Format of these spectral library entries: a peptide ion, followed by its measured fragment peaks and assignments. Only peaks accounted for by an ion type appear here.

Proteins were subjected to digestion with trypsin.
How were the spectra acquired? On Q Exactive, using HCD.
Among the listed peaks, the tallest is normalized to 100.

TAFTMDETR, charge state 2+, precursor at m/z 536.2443
[84.045,11%] imm E-H2O
[104.053,7%] imm M
[120.081,100%] imm F
[145.097,92%] a2
[155.081,6%] b2-H2O
[158.092,6%] y1-NH3
[173.092,54%] b2
[175.119,16%] y1
[259.140,5%] y2-NH3
[276.166,25%] y2
[320.160,5%] b3
[405.209,13%] y3
[441.194,5%] y7-H2O²⁺
[520.236,11%] y4
[651.276,27%] y5
[752.324,28%] y6
[899.391,18%] y7
Confidence: 0.99

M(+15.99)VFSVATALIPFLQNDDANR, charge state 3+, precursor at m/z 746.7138
[155.081,5%] internal-AT-H2O
[158.092,2%] y1-NH3
[171.113,4%] internal-VA
[173.092,4%] internal-AT
[175.119,17%] y1
[183.113,6%] b2-CH4SO
[211.144,4%] internal-IP
[217.133,45%] internal-PF-CO
[219.116,17%] a2
[235.107,4%] internal-FS
[242.150,5%] internal-LQ
[245.128,49%] internal-PF
[247.111,13%] b2
[272.135,5%] y2-NH3
[289.161,4%] y2
[330.181,5%] b3-CH4SO
[358.212,16%] internal-IPF
[360.198,38%] y3
[394.179,22%] b3
[463.201,4%] b4-H2O
[475.225,23%] y4
[486.271,6%] internal-PFLQ
[562.269,8%] b5-H2O
[580.279,5%] b5
[590.252,8%] y5
[595.282,22%] y10²⁺
[595.784,22%] y10²⁺ M+1
[651.316,5%] b6
[704.295,21%] y6
[734.351,10%] b7-H2O
[805.389,20%] b8-H2O
[814.342,6%] y7-H2O
[815.331,9%] y7-NH3
[823.401,8%] b8
[832.353,25%] y7
[918.482,4%] b9-H2O
[936.483,5%] b9
[945.437,28%] y8
[1092.508,14%] y9
[1172.531,9%] y10-NH3
[1189.558,100%] y10
Confidence: 0.99

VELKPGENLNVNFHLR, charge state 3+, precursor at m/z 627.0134
[175.119,51%] y1
[201.123,80%] a2
[229.118,100%] b2
[284.124,18%] internal-PGE
[288.203,26%] y2
[398.167,27%] internal-PGEN
[425.262,28%] y3
[511.251,16%] internal-PGENL
[572.331,31%] y4
[686.373,73%] y5
[696.854,18%] y12-NH3²⁺
[697.356,30%] y12-NH3²⁺ M+1
[705.366,41%] y12²⁺
[785.443,40%] y6
[867.457,29%] b8
[882.463,17%] y7-NH3
[899.484,59%] y7
Confidence: 0.99

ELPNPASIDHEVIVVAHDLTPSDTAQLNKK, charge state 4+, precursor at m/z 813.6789
[225.123,16%] b2-H2O
[229.118,11%] internal-ID
[243.133,32%] b2
[243.145,10%] internal-NK
[253.092,20%] internal-DH
[256.129,12%] internal-PAS
[275.207,11%] y2
[324.130,17%] internal-AHD
[366.177,12%] internal-IDH
[380.191,11%] internal-PNPA
[389.250,15%] y3
[467.225,12%] internal-HDLT
[484.241,14%] internal-PASID
[502.334,22%] y4
[551.297,33%] y10²⁺
[630.390,10%] y5
[701.427,12%] y6
[749.393,11%] b14-NH3²⁺
[784.412,19%] y14²⁺
[798.920,22%] b15-NH3²⁺
[802.481,19%] y7
[805.415,16%] b8-NH3
[877.467,13%] y24³⁺
[918.991,10%] y17²⁺
[919.493,12%] y17²⁺ M+1
[933.493,96%] y26³⁺
[975.519,12%] y18²⁺
[1003.858,11%] y28³⁺
[1004.531,46%] y9
[1101.589,100%] y10
[1158.116,15%] y21²⁺
[1202.639,27%] y11
[1315.712,25%] y12
[1430.750,11%] y13
Confidence: 0.99